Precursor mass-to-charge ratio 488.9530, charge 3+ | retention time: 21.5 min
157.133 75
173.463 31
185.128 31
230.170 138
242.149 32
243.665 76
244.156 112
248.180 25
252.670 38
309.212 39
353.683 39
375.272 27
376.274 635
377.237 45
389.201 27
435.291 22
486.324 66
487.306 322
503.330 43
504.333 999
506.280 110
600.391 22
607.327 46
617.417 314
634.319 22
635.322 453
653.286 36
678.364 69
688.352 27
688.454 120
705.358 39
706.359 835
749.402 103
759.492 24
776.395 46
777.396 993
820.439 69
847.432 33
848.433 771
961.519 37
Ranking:
* (tmt)-FEEAAALQK(tmt) (confidence 99%)
Modifications: a TMT 6/10/11-plex tag on the N-terminus and a TMT 6/10/11-plex tag on K9; Molecular formula: C61[13C]8H111N13[15N]2O19; Precursor error: -1.2 ppm; Intensity explained: 93%; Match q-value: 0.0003; Species: Chaetomium thermophilum; Neutral mass: 1463.837 Da; Order not shown by the fragments: none
Peak annotations: 157.133 [int(AL-CO)], 185.128 [int(AL)], 230.170 [cleaved tag], 242.149 [int(LQ)], 244.156 [y(2)-NH3++], 252.670 [y(2)++], 309.212 [y(3)++], 376.274 [y(1)], 377.237 [b(1)], 486.324 [y(2)-H2O], 487.306 [y(2)-NH3], 504.333 [y(2)], 506.280 [b(2)], 600.391 [y(3)-NH3], 607.327 [a(3)], 617.417 [y(3)], 635.322 [b(3)], 678.364 [a(4)], 688.352 [b(4)-H2O], 688.454 [y(4)], 706.359 [b(4)], 749.402 [a(5)], 759.492 [y(5)], 777.396 [b(5)], 820.439 [a(6)], 848.433 [b(6)], 961.519 [b(7)]

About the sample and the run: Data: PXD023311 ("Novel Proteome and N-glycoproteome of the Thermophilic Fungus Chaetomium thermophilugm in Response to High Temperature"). Species: Thermochaetoides thermophila. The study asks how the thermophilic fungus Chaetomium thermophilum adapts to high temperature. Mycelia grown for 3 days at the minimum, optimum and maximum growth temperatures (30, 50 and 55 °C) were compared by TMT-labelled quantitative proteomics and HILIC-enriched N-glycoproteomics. Mycelium ground in liquid nitrogen, phenol extraction, trypsin digestion, TMT-10plex labelling, high-pH reversed-phase fractionation; HILIC glycopeptide enrichment with PNGase F deglycosylation; nanoLC-MS/MS data-dependent acquisition on Orbitrap. Sample details: strain: CGMCC 3.17990; material: mycelium; medium: CCM medium; time: 3 days growth; temperature: 30, 50 and 55 °C mixed in one TMT set; fraction: 17. The protease here was trypsin. Run on Q Exactive Plus, fragmented with HCD.